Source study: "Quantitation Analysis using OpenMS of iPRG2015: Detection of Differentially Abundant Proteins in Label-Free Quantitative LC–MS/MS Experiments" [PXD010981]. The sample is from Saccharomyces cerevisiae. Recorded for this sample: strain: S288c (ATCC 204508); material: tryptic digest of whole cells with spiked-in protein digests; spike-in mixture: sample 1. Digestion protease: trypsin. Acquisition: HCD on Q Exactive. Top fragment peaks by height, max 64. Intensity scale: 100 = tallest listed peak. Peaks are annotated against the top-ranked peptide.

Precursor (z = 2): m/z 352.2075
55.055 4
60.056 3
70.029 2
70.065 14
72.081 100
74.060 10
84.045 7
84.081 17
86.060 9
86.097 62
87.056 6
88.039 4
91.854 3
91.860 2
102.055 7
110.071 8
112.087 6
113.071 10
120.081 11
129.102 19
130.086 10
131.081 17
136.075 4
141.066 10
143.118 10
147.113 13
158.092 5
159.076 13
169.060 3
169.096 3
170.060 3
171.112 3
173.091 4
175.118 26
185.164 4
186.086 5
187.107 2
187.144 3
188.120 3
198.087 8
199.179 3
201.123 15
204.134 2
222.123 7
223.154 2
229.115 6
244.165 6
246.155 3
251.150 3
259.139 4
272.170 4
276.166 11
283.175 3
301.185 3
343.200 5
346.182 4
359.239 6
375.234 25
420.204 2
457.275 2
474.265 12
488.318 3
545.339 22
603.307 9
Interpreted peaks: 175.118 = y1 | 276.166 = y2 | 375.234 = y3 | 488.318 = y4 | 545.339 = y5 | 159.076 = b2 | 158.092 = y1-NH3 | 259.139 = y2-NH3 | 141.066 = b2-H2O | 198.087 = b3-H2O | 131.081 = a2 | 343.200 = prec-H2O++ | 143.118 = GI-CO internal | 171.112 = GI internal | 201.123 = VT internal | 72.081 = immonium V | 74.060 = immonium T | 86.097 = immonium L/I | 112.087 = immonium R-NH3
First choice: GTGIVTR (confidence 99%)
Elemental formula: C29H54N10O10; Calculated mass: 702.4024 Da; Error: -2.8 ppm; Bond coverage: 5 of 6